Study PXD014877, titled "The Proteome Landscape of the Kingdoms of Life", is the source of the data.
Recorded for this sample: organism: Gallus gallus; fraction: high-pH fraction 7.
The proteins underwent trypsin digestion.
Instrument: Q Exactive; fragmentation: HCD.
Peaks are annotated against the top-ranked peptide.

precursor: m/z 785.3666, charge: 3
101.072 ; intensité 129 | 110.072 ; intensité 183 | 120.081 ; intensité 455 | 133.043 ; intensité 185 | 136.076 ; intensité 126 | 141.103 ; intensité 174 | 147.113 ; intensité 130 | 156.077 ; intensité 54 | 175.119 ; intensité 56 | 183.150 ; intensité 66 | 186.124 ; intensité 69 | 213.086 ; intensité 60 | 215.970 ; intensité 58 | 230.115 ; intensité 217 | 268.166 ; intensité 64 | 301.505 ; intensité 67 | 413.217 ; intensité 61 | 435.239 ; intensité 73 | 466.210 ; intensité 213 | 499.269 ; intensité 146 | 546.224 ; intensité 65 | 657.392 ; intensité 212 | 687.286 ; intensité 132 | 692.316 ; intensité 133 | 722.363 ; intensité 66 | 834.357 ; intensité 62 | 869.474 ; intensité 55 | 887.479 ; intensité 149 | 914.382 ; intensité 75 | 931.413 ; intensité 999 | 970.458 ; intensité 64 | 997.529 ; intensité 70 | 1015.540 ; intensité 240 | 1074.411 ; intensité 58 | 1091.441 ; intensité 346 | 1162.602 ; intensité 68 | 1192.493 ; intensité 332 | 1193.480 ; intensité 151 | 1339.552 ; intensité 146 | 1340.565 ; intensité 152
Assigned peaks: y1 +K 147.113; y3 +HE 413.217; y5 +C(cam)N 687.286; y6 +F 834.357; y7 +P 931.413; y7++ 466.210; y8 +C(cam) 1091.441; y8++ 546.224; y9 +T 1192.493; y10 +F 1339.552; b1 +(cam)-K 186.124; b6 657.392; b8 +ET 887.479; b9 +Q 1015.540; b10 +F 1162.602; y7-NH3 914.382; y8-NH3 1074.411; b2-NH3 268.166; b8-H2O 869.474; b8-H2O++ 435.239; b9-H2O 997.529; b9-H2O++ 499.269; internal TQ 230.115; imm. Q 101.072; imm. H 110.072; imm. F 120.081; imm. C(cam) 133.043; y10 isotope 1340.565
Proposed sequence: (cam)-KVTGTLETQFTC(cam)PFC(cam)NHEK [60%]; K(cam)VTGTLETQFTC(cam)PFC(cam)NHEK [30%]
Protein's organism: Gallus gallus